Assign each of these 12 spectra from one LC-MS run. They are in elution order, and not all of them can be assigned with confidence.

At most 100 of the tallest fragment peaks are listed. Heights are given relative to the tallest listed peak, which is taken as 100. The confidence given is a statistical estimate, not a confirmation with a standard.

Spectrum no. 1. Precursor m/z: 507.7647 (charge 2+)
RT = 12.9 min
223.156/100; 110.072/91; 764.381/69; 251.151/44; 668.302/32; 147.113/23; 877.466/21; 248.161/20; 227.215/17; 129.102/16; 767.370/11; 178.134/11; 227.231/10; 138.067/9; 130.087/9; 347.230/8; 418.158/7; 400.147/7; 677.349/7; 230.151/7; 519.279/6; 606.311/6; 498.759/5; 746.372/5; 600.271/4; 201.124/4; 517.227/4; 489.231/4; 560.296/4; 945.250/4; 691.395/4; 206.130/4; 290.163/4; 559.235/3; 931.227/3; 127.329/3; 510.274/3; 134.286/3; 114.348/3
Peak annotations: 147.113 is y1 +K | 248.161 is y2 +T | 764.381 is y7 | 877.466 is y8 +L | 251.151 is b2 +HL | 767.370 is b7 | 129.102 is y1-H2O | 130.087 is y1-NH3 | 230.151 is y2-H2O | 746.372 is y7-H2O | 223.156 is a2 | 498.759 is prec-H2O²⁺ | 110.072 is immonium H
Leading candidate: HLTSAEQTK [0.98]
Precursor error: +0.7 ppm
Cleavages seen: 4 of 8
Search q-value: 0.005
Observed mass: 1013.515 Da
Specificity: one end was not made by the enzyme

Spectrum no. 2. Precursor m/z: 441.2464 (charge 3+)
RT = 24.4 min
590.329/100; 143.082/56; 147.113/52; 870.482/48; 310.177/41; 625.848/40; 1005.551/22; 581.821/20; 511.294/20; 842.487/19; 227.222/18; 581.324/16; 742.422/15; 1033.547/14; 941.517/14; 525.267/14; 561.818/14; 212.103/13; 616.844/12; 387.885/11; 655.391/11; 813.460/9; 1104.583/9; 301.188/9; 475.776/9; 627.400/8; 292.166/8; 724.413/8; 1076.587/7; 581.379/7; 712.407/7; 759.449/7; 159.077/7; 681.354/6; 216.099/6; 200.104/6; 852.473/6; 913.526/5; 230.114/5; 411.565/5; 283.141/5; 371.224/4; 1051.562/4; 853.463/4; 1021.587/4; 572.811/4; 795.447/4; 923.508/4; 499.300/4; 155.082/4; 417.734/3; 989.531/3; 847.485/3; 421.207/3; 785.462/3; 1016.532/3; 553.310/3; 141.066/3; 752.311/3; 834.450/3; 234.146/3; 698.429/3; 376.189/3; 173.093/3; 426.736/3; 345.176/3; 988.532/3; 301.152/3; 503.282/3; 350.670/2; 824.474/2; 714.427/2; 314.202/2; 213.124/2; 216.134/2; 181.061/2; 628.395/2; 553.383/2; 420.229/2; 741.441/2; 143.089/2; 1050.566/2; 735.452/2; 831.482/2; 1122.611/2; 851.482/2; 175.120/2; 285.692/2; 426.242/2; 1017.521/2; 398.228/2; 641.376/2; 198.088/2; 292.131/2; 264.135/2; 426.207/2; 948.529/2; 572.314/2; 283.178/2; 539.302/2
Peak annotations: 147.113 is y1 +K | 310.177 is y2 +Y | 525.267 is y4 +SQ | 681.354 is y6 +GV | 851.482 is y7 +R(+14.02) | 426.242 is y7²⁺ | 475.776 is y8²⁺ +V | 1021.587 is y9 +A | 511.294 is y9²⁺ | 561.818 is y10²⁺ +T | 590.329 is y11²⁺ +G | 625.848 is y12²⁺ +A | 143.082 is b2 +AA | 200.104 is b3 +G | 301.152 is b4 +T | 641.376 is b7 +AVR(+14.02) | 292.166 is y2-H2O | 420.229 is y3-H2O | 421.207 is y3-NH3 | 834.450 is y7-NH3 | 553.310 is y10-NH3²⁺ | 581.324 is y11-H2O²⁺ | 581.821 is y11-NH3²⁺ | 616.844 is y12-H2O²⁺ | 283.141 is b4-H2O | 141.066 is int. GT-H2O | 155.082 is int. TA-H2O | 159.077 is int. GT | 173.093 is int. TA | 198.088 is int. SQ-H2O | 212.103 is int. AGT-H2O | 216.099 is int. SQ | 230.114 is int. AGT | 264.135 is int. QY-CO | 292.131 is int. QY
Leading candidate: AAGTAVR(+14.02)GVSQYK [0.90]
Precursor error: +1.8 ppm
Cleavages seen: 10 of 12
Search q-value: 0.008
Observed mass: 1320.717 Da

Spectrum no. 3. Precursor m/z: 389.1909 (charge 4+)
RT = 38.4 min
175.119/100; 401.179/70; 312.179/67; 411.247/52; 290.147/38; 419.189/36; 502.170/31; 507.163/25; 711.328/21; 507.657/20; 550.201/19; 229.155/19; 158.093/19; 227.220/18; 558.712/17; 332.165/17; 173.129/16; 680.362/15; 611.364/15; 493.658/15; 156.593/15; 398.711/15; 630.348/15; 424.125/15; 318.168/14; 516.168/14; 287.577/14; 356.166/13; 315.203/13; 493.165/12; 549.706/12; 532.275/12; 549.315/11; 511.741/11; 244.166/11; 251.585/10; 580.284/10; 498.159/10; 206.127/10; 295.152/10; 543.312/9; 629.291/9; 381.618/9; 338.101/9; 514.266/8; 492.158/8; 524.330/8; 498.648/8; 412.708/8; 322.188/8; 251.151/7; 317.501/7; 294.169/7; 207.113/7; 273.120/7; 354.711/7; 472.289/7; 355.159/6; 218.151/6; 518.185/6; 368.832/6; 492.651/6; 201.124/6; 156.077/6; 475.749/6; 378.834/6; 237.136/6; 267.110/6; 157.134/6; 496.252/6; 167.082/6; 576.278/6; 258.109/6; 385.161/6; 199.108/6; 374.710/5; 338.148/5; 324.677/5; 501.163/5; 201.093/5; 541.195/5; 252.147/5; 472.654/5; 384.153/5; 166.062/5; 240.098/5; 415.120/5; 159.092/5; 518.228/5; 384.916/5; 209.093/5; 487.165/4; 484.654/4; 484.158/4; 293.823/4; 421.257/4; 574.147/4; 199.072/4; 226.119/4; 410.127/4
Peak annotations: none made
Leading candidate: no confident match
Observed mass: 1552.734 Da

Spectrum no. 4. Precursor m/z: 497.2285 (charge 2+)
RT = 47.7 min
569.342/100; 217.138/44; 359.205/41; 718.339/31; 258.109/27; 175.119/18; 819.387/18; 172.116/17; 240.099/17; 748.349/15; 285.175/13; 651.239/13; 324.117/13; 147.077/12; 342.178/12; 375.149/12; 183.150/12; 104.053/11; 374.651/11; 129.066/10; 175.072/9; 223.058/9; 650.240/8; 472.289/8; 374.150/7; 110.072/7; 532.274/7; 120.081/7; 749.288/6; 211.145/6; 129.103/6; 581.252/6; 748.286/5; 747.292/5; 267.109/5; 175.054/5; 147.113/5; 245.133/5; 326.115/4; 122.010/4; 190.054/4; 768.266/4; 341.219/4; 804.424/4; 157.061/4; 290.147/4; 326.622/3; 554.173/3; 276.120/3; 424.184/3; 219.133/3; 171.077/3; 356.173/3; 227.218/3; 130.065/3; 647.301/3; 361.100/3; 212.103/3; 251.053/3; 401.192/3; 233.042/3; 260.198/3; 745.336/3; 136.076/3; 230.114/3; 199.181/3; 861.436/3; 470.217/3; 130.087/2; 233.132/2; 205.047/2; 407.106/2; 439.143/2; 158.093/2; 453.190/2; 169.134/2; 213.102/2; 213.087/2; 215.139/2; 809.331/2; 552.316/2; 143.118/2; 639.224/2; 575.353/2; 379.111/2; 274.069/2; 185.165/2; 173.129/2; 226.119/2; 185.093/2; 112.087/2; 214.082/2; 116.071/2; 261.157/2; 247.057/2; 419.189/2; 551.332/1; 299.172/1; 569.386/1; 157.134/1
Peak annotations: 175.119 is y1 +R | 359.205 is y3 +PS | 472.289 is y4 +I | 569.342 is y5 +P | 285.175 is y5²⁺ | 718.339 is y6 +C[+45.9877] | 819.387 is y7 +T | 175.072 is b2 +SS | 276.120 is b3 +T | 158.093 is y1-NH3 | 342.178 is y3-NH3 | 551.332 is y5-H2O | 552.316 is y5-NH3 | 401.192 is y7-H2O²⁺ | 157.061 is b2-H2O | 258.109 is b3-H2O | 407.106 is b4-H2O | 147.077 is a2 | 183.150 is int. PI-CO | 185.093 is int. PS | 211.145 is int. PI | 223.058 is int. TC[+45.9877]-CO | 233.042 is int. TC[+45.9877]-H2O | 247.057 is int. C[+45.9877]P | 251.053 is int. TC[+45.9877] | 112.087 is immonium R-NH3
Leading candidate: SSTC[+45.9877]PIPSR [0.90]
Observed mass: 992.442 Da

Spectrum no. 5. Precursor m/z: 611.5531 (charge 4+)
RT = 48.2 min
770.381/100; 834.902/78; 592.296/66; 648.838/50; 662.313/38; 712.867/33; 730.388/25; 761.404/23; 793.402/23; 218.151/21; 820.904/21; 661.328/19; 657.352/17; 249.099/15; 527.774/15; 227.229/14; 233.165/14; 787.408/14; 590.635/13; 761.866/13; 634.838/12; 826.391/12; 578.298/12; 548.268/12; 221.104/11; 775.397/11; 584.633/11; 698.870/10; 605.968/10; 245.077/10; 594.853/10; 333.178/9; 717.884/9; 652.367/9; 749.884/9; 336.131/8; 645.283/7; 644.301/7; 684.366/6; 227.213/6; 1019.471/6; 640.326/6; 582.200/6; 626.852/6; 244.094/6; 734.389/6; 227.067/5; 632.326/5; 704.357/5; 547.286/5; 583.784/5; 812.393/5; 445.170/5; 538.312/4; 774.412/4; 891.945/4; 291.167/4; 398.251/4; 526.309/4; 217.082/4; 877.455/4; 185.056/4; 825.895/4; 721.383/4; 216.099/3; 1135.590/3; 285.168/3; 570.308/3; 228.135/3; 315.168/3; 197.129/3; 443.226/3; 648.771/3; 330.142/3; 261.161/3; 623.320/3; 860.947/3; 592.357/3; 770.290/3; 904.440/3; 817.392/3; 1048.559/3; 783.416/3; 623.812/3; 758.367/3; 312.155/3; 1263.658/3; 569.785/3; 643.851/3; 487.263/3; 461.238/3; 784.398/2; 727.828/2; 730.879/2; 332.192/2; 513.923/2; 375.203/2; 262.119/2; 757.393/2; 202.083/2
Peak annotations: 218.151 is y2 +AK | 333.178 is y3 +N(+0.98) | 461.238 is y4 +Q | 548.268 is y5 +S | 662.313 is y6 +N | 775.397 is y7 +I | 904.440 is y8 +E | 1019.471 is y9 +D | 285.168 is b2 +RQ | 398.251 is b3 +I | 526.309 is b4 +Q | 783.416 is b6 +QE | 527.774 is b8²⁺ +RD | 592.296 is b9²⁺ +E | 648.838 is b10²⁺ +L | 712.867 is b11²⁺ +Q | 770.381 is b12²⁺ +D | 513.923 is b12³⁺ | 834.902 is b13²⁺ +E | 315.168 is y3-H2O | 443.226 is y4-H2O | 644.301 is y6-H2O | 645.283 is y6-NH3 | 757.393 is y7-H2O | 758.367 is y7-NH3 | 583.784 is b9-NH3²⁺ | 640.326 is b10-NH3²⁺ | 704.357 is b11-NH3²⁺ | 761.866 is b12-NH3²⁺ | 825.895 is b13-H2O²⁺ | 826.391 is b13-NH3²⁺ | 202.083 is int. NS | 216.099 is int. SQ | 217.082 is int. DE-CO | 227.067 is int. DE-H2O | 228.135 is int. IN | 244.094 is int. QD | 245.077 is int. DE | 330.142 is int. NSQ | 445.170 is int. NSQN(+0.98)
Leading candidate: RQIQQERDELQDEINSQN(+0.98)AK [0.75]; alternatively RQIQQERDELQDEINSQ(+0.98)NAK [0.20]
Localization is not certain.
Observed mass: 2442.183 Da

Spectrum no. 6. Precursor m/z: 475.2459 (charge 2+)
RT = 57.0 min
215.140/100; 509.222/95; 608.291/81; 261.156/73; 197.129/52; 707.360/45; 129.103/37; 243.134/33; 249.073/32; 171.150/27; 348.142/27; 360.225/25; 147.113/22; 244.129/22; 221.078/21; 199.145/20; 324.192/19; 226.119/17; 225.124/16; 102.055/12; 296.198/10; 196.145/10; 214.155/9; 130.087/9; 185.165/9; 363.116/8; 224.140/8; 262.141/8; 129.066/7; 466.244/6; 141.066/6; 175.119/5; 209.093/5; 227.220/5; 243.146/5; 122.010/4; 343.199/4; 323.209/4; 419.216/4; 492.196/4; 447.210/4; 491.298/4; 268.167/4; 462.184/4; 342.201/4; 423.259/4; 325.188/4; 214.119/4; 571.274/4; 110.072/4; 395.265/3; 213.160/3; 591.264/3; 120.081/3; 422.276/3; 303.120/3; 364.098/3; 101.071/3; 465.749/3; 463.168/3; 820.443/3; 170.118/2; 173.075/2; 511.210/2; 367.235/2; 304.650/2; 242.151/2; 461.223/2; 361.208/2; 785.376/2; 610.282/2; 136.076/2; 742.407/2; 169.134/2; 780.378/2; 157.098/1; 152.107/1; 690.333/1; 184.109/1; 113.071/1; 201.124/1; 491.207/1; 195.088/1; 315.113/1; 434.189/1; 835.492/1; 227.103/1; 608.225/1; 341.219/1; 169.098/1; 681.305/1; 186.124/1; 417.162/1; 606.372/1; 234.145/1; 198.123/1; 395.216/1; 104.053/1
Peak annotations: 147.113 is y1 +K | 261.156 is y2 +N | 360.225 is y3 +V | 509.222 is y4 +C[+45.9877] | 608.291 is y5 +V | 304.650 is y5²⁺ | 707.360 is y6 +V | 820.443 is y7 +L | 243.134 is b2 +Q[+0.9840]L | 342.201 is b3 +V | 129.103 is y1-H2O | 130.087 is y1-NH3 | 243.146 is y2-H2O | 244.129 is y2-NH3 | 343.199 is y3-NH3 | 492.196 is y4-NH3 | 591.264 is y5-NH3 | 690.333 is y6-NH3 | 225.124 is b2-H2O | 324.192 is b3-H2O | 423.259 is b4-H2O | 785.376 is b7-H2O | 102.055 is a1 | 215.140 is a2 | 466.244 is prec-H2O²⁺ | 171.150 is int. VV-CO | 185.165 is int. LV-CO | 186.124 is int. VN-CO | 199.145 is int. VV | 213.160 is int. LV | 214.119 is int. VN | 221.078 is int. VC[+45.9877]-CO | 249.073 is int. VC[+45.9877] | 348.142 is int. VVC[+45.9877] | 363.116 is int. C[+45.9877]VN | 447.210 is int. VVC[+45.9877]V | 461.223 is int. LVVC[+45.9877] | 462.184 is int. VC[+45.9877]VN
Leading candidate: Q[+0.9840]LVVC[+45.9877]VNK [0.45]; alternatively QLVVC[+45.9877]VNK selected as M+1 [0.45]
Deamidation and a 13C precursor both add about 1 Da.
Observed mass: 948.477 Da

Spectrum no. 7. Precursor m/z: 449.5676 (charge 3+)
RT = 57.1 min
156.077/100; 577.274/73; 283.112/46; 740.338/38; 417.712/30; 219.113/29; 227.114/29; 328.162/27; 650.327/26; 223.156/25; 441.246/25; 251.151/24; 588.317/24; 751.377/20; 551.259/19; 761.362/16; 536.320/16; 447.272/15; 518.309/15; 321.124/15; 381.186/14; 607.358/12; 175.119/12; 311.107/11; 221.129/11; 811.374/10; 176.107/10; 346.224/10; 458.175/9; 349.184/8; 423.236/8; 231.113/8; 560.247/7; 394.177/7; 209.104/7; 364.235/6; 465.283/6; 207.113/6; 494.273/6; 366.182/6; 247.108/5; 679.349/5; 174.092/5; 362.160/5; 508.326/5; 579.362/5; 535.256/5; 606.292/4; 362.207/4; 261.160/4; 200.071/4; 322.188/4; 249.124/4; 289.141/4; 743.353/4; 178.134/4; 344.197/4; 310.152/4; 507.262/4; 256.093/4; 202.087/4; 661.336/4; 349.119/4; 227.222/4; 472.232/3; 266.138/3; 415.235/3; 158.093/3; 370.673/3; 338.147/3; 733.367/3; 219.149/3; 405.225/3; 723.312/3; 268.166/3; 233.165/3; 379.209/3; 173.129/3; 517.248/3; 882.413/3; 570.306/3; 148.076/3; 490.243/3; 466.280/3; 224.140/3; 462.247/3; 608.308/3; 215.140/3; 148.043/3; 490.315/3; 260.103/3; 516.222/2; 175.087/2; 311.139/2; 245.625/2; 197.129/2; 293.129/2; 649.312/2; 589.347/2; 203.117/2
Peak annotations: 175.119 is y1 +R | 322.188 is y2 +F | 379.209 is y3 +G | 462.247 is y4 +T(-18.01) | 577.274 is y5 +D | 289.141 is y5²⁺ | 740.338 is y6 +Y | 370.673 is y6²⁺ | 811.374 is y7 +A | 882.413 is y8 +A | 251.151 is b2 +HI | 364.235 is b3 +L | 465.283 is b4 +T | 536.320 is b5 +A | 607.358 is b6 +A | 158.093 is y1-NH3 | 560.247 is y5-NH3 | 723.312 is y6-NH3 | 362.160 is y6-NH3²⁺ | 346.224 is b3-H2O | 447.272 is b4-H2O | 224.140 is b4-H2O²⁺ | 518.309 is b5-H2O | 589.347 is b6-H2O | 223.156 is a2 | 508.326 is a5 | 579.362 is a6 | 256.093 is int. DT(-18.01)G
Leading candidate: HILTAAYDT(-18.01)GFR [0.65]; alternatively HILTAAYD(-18.01)TGFR [0.25]
Localization is not certain.
Observed mass: 1345.681 Da

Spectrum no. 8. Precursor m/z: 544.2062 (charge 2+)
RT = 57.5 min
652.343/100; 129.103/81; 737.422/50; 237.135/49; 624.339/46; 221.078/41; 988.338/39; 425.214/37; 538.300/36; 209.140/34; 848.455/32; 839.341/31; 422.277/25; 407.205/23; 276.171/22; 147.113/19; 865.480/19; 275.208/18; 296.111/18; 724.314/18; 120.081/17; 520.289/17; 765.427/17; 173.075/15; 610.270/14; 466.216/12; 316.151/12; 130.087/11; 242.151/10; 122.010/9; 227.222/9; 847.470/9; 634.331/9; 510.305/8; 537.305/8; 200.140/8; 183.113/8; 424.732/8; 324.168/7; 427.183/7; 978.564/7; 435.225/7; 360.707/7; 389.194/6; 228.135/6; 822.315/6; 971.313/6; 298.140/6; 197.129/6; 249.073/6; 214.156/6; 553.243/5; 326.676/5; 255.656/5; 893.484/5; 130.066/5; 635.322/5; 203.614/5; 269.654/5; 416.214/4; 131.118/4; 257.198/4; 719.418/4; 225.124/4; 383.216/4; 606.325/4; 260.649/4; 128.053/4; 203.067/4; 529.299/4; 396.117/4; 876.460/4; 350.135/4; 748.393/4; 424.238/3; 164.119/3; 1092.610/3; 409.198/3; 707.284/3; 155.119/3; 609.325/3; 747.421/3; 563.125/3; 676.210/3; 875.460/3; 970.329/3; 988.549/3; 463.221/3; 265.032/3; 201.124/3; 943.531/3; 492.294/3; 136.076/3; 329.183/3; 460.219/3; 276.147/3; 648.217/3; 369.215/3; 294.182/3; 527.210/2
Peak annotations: 147.113 is y1 +K | 296.111 is y2 +C[+45.9877] | 409.198 is y3 +L | 466.216 is y4 +G | 610.270 is y6 +GS | 724.314 is y7 +N | 839.341 is y8 +D | 988.338 is y9 +C[+45.9877] | 249.073 is b2 +VC[+45.9877] | 129.103 is y1-H2O | 130.087 is y1-NH3 | 707.284 is y7-NH3 | 822.315 is y8-NH3 | 970.329 is y9-H2O | 971.313 is y9-NH3 | 221.078 is a2
Leading candidate: VC[+45.9877]DNGSGLC[+45.9877]K [0.90]
Observed mass: 1086.398 Da

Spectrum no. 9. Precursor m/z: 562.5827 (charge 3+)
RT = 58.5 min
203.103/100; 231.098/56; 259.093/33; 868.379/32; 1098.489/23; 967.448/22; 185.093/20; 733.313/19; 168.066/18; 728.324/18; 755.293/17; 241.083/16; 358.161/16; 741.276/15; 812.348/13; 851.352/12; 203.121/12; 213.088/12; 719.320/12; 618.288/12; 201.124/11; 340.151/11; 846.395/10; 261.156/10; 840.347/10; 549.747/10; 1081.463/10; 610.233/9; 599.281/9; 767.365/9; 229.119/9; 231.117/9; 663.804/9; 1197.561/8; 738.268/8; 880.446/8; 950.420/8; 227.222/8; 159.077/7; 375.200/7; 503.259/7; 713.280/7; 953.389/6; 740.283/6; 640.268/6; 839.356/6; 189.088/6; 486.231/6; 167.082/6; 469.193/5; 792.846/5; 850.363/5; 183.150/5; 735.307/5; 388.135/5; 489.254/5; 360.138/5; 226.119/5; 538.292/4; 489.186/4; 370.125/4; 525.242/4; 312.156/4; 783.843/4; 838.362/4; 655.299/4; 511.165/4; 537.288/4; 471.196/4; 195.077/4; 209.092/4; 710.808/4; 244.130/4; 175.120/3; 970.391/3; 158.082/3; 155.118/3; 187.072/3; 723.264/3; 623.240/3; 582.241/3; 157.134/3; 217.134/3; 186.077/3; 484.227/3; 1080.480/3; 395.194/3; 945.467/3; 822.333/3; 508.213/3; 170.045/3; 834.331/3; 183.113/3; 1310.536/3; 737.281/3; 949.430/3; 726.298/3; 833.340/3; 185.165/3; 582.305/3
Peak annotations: 261.156 is y2 +NK | 375.200 is y3 +N | 503.259 is y4 +Q | 618.288 is y5 +D | 755.293 is y6 +D(+21.98) | 868.379 is y7 +L | 967.448 is y8 +V | 484.227 is y8²⁺ | 1098.489 is y9 +M | 549.747 is y9²⁺ | 1197.561 is y10 +V | 599.281 is y10²⁺ | 663.804 is y11²⁺ +E | 728.324 is y12²⁺ +E | 792.846 is y13²⁺ +E | 231.098 is b2 +TE | 360.138 is b3 +E | 489.186 is b4 +E | 244.130 is y2-NH3 | 486.231 is y4-NH3 | 737.281 is y6-H2O | 738.268 is y6-NH3 | 850.363 is y7-H2O | 851.352 is y7-NH3 | 949.430 is y8-H2O | 950.420 is y8-NH3 | 1080.480 is y9-H2O | 1081.463 is y9-NH3 | 719.320 is y12-H2O²⁺ | 783.843 is y13-H2O²⁺ | 213.088 is b2-H2O | 203.103 is a2 | 201.124 is int. EV-CO | 203.121 is int. VM-CO | 229.119 is int. EV | 231.117 is int. VM | 241.083 is int. EE-H2O | 259.093 is int. EE | 340.151 is int. EEV-H2O | 358.161 is int. EEV | 370.125 is int. EEE-H2O | 388.135 is int. EEE
Leading candidate: TEEEVMVLDDQNNK and a sodium ion in place of a proton (+21.982 Da), position not fixed by the fragments [0.90]
Observed mass: 1684.726 Da

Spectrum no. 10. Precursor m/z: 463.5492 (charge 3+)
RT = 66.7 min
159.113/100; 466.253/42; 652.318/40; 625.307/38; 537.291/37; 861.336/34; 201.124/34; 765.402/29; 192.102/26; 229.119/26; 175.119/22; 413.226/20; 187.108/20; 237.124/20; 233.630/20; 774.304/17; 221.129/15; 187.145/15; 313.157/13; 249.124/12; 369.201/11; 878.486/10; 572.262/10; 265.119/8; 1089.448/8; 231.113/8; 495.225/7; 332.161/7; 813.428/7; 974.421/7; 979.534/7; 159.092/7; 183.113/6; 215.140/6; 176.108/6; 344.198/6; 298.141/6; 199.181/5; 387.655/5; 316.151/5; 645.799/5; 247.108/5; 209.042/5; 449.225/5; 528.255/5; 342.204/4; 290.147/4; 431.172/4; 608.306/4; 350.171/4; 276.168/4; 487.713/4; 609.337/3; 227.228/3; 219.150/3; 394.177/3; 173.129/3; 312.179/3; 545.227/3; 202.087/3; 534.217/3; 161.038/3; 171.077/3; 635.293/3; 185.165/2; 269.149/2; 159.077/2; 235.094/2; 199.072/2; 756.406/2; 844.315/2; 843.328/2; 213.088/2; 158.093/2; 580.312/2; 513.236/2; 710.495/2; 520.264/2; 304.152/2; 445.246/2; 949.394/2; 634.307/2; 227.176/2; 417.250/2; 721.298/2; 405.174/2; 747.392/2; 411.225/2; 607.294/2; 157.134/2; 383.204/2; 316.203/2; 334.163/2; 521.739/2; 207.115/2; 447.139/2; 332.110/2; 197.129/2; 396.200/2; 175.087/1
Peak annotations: 175.119 is y1 +R | 276.168 is y2 +T | 413.226 is y3 +H | 207.115 is y3²⁺ | 528.255 is y4 +D | 625.307 is y5 +P | 313.157 is y5²⁺ | 774.304 is y6 +C[+45.9877] | 387.655 is y6²⁺ | 861.336 is y7 +S | 431.172 is y7²⁺ | 974.421 is y8 +L | 487.713 is y8²⁺ | 1089.448 is y9 +D | 545.227 is y9²⁺ | 187.108 is b2 +SV | 158.093 is y1-NH3 | 396.200 is y3-NH3 | 607.294 is y5-H2O | 304.152 is y5-H2O²⁺ | 843.328 is y7-H2O | 844.315 is y7-NH3 | 159.113 is a2 | 298.141 is int. DLS-H2O | 316.151 is int. DLS | 342.204 is int. LDL
Leading candidate: SVLDLSC[+45.9877]PDHTR [0.90]
Observed mass: 1387.626 Da

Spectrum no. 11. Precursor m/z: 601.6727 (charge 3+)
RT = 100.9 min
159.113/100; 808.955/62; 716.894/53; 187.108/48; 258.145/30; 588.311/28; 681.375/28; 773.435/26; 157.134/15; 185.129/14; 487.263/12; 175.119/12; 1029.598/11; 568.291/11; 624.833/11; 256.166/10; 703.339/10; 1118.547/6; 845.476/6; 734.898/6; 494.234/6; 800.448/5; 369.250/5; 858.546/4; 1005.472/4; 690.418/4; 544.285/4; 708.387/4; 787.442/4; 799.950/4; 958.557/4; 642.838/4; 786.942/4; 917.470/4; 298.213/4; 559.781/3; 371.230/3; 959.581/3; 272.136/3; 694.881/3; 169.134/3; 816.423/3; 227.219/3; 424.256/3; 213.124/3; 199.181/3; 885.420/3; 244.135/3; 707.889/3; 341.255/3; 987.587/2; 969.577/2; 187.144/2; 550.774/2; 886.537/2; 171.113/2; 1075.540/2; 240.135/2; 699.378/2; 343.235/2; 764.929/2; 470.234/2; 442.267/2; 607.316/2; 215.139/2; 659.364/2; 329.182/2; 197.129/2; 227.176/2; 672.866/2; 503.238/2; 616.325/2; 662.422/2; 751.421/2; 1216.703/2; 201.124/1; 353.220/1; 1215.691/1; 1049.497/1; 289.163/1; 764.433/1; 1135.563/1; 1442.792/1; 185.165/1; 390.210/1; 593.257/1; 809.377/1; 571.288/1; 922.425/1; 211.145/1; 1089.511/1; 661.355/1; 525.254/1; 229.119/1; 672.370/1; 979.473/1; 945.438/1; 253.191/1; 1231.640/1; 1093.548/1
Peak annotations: none made
Leading candidate: unassigned
Observed mass: 1801.996 Da

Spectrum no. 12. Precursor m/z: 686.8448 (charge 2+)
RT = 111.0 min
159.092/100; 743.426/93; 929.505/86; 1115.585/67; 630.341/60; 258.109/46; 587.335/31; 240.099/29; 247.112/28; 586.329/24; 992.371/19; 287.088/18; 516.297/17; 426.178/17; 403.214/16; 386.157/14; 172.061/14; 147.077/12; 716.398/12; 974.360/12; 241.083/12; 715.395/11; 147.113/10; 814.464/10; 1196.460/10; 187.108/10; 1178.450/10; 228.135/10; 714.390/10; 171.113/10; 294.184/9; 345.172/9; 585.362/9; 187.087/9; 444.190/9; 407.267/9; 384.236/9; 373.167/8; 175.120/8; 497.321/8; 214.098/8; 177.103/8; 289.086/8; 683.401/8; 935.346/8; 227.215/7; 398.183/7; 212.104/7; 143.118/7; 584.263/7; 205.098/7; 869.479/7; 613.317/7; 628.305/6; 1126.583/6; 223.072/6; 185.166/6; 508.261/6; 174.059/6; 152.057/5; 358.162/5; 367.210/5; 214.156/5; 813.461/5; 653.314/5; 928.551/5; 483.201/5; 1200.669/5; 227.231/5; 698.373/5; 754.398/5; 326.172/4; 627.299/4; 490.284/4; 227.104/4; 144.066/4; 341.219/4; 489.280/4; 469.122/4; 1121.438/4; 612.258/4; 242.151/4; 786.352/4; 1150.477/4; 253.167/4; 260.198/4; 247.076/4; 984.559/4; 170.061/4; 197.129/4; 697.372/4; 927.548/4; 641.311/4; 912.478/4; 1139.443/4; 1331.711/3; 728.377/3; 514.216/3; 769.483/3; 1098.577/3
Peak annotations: 247.112 is y2 +PM | 403.214 is y3 +R | 516.297 is y4 +L | 630.341 is y5 +N | 743.426 is y6 +L | 929.505 is y7 +W | 1115.585 is y8 +W | 258.109 is b2 +EQ | 444.190 is b3 +W | 1126.583 is b8 | 613.317 is y5-NH3 | 912.478 is y7-NH3 | 240.099 is b2-H2O | 241.083 is b2-NH3 | 426.178 is b3-H2O | 612.258 is b4-H2O | 228.135 is int. LN | 341.219 is int. LNL | 345.172 is int. WW-CO | 373.167 is int. WW | 384.236 is int. NLR | 497.321 is int. LNLR | 159.092 is immonium W
Leading candidate: EQWWLNLRPM [0.99]
Precursor error: -0.5 ppm
Cleavages seen: 7 of 9
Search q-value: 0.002
Observed mass: 1371.675 Da
Specificity: one end was not made by the enzyme

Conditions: The sample originates from Danio rerio. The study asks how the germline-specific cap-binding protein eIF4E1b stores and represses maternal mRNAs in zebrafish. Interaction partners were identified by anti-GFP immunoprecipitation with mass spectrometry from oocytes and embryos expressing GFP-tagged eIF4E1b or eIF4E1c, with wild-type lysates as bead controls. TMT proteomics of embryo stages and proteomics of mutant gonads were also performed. enzyme=trypsin. The fragments were produced by HCD.